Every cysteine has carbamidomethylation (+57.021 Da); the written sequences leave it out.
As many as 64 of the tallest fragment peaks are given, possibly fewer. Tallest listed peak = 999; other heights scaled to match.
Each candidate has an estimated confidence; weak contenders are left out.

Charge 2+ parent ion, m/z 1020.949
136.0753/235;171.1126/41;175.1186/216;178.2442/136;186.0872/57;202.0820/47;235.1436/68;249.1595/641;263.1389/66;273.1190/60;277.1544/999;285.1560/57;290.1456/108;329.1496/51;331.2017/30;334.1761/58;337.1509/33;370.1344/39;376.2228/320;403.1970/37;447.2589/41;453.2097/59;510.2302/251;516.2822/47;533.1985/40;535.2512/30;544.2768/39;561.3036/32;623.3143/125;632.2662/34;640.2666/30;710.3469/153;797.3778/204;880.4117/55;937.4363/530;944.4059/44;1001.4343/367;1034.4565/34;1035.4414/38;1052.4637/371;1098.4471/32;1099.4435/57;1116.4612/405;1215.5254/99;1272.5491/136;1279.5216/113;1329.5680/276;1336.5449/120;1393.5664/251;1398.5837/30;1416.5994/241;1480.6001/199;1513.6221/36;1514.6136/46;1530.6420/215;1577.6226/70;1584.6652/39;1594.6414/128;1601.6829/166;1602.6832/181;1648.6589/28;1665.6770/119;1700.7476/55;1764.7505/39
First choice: IYVANSGGYN[Deamidated]GM[Oxidation]SSLGYDR
Confidence in the match: very strong
Could also be: none in contention
PTMs: deamidation on N10 and oxidation on M12 | Formula: C87H129N23O32S | Monoisotopic mass: 2039.8895 Da | Intensity explained: 92% | Neutral mass: 2039.883 Da | Order not shown by the fragments: I1-Y2
Ions assigned:
136.0753/235 = imm. Y;171.1126/41 = int(VA);175.1186/216 = y1;178.2442/136 = ?;186.0872/57 = int(AN);202.0820/47 = int(NS);235.1436/68 = int(YV-CO);249.1595/641 = a2;263.1389/66 = int(YV);273.1190/60 = y2-NH3;277.1544/999 = b2;285.1560/57 = int(VAN);290.1456/108 = y2;329.1496/51 = ?;331.2017/30 = ?;334.1761/58 = int(YVA);337.1509/33 = ?;370.1344/39 = ?;376.2228/320 = b3;403.1970/37 = ?;447.2589/41 = b4;453.2097/59 = y3;510.2302/251 = y4;516.2822/47 = ?;533.1985/40 = ?;535.2512/30 = ?;544.2768/39 = b5-NH3;561.3036/32 = b5;623.3143/125 = y5;632.2662/34 = ?;640.2666/30 = y11 2+;710.3469/153 = y6;797.3778/204 = y7;880.4117/55 = y8-CH4SO;937.4363/530 = y9-CH4SO;944.4059/44 = y8;1001.4343/367 = y9;1034.4565/34 = ?;1035.4414/38 = ?;1052.4637/371 = y10-CH4SO;1098.4471/32 = y10-H2O;1099.4435/57 = y10-NH3;1116.4612/405 = y10;1215.5254/99 = y11-CH4SO;1272.5491/136 = y12-CH4SO;1279.5216/113 = y11;1329.5680/276 = y13-CH4SO;1336.5449/120 = y12;1393.5664/251 = y13;1398.5837/30 = ?;1416.5994/241 = y14-CH4SO;1480.6001/199 = y14;1513.6221/36 = ?;1514.6136/46 = ?;1530.6420/215 = y15-CH4SO;1577.6226/70 = y15-NH3;1584.6652/39 = ?;1594.6414/128 = y15;1601.6829/166 = y16-CH4SO;1602.6832/181 = y16-CH4SO isotope;1648.6589/28 = y16-NH3;1665.6770/119 = y16;1700.7476/55 = y17-CH4SO;1764.7505/39 = y17

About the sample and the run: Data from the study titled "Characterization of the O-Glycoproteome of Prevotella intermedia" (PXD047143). Origin (species): Prevotella intermedia ATCC 25611 = DSM 20706. Experimental condition: strain: ATCC 25611. Cleavage enzyme: trypsin. Acquisition instrument: Orbitrap Fusion Lumos.